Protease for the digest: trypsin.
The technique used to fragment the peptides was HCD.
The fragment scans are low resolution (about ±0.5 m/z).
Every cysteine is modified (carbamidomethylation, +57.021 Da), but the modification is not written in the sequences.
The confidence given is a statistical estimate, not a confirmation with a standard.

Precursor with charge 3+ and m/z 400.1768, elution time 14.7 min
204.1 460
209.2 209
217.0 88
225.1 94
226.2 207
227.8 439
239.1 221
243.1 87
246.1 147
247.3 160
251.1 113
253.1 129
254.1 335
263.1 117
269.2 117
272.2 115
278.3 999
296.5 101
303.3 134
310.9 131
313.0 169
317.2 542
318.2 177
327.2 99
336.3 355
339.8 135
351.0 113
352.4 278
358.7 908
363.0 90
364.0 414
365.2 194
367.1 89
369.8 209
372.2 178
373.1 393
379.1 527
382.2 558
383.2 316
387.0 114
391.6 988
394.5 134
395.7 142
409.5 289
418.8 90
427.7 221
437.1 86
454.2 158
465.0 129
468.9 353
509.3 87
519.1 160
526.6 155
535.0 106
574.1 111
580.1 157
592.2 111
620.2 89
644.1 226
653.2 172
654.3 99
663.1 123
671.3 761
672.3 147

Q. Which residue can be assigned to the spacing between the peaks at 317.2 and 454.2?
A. The observed gap, 137.0, agrees with the residue mass of histidine (H), 137.1.

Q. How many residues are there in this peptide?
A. Number of residues: 10.

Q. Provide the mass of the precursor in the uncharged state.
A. The neutral mass is 1197.509 Da, from (m/z − 1.00728) × 3.

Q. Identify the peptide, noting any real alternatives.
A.
1. M(ox)DHEDTHLGK	confident

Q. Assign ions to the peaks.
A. 204.1 y2, 317.2 y3, 454.2 y4, 227.8 y4++, 278.3 y5++, 468.9 y8++, 263.1 b2, 644.1 b5, 373.1 b6++, 526.6 y9++ or b9++

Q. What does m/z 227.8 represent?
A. Assignment for m/z 227.8: y4++, i.e. the last 4 residues (HLGK), charge 2+.